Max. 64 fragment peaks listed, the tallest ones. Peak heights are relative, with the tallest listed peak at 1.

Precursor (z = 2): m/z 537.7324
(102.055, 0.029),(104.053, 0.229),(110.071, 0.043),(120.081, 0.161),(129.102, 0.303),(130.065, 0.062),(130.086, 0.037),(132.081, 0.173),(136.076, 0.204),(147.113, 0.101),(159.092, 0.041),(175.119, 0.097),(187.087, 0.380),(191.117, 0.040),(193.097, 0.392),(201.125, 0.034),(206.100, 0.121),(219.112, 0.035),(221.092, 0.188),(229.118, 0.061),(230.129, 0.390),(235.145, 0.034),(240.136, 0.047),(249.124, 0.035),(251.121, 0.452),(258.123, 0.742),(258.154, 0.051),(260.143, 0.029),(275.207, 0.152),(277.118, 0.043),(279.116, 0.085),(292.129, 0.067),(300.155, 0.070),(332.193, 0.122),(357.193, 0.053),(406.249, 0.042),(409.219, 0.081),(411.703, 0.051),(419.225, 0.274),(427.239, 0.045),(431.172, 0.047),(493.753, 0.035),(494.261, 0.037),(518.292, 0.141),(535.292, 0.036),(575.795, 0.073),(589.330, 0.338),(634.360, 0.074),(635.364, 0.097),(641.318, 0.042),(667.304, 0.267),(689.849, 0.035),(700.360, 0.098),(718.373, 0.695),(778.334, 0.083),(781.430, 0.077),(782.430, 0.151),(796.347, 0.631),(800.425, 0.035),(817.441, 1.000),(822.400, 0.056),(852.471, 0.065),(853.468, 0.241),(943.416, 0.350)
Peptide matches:
1. MFEEEYAR 99%
Modifications: none | Monoisotopic mass: 1073.4488 Da | Error: +1.3 ppm | Intensity explained: 26% | Protein match: Type III restriction protein res subunit (Amuc_1522, B2ULF6) | Location: 440-447 | Organism: Akkermansia muciniphila | Observed mass: 1073.450 Da
Marked peaks: y6 = 796.347 | a2 = 251.121 | y7 = 943.416 | y5 = 667.304 | M immonium = 104.053 | Y immonium = 136.076 | F immonium = 120.081 | y1 = 175.119 | b2 = 279.116 | y6-H2O = 778.334 | y3 = 409.219 | E immonium = 102.055
Apparently also in the isolation window: GYAFVEMKK, charge 2, m/z 536.78; its peaks: y1 = 147.113 | b2 = 221.092 | y2 = 275.207 | b3 = 292.129 | y3 = 406.249 | y4 = 535.292 | y5 = 634.360 | y6 = 781.430 | y7 = 852.471

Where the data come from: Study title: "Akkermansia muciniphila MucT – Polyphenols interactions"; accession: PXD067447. Sample: Akkermansia muciniphila ATCC BAA-835. Sample conditions: strain: MucT (ATCC BAA-835); material: cells; medium: basal medium; treatment: vehicle control; time: 21 h. The protein sample was treated with trypsin for digestion. The spectra come from Orbitrap Exploris 480, and fragmentation was by HCD.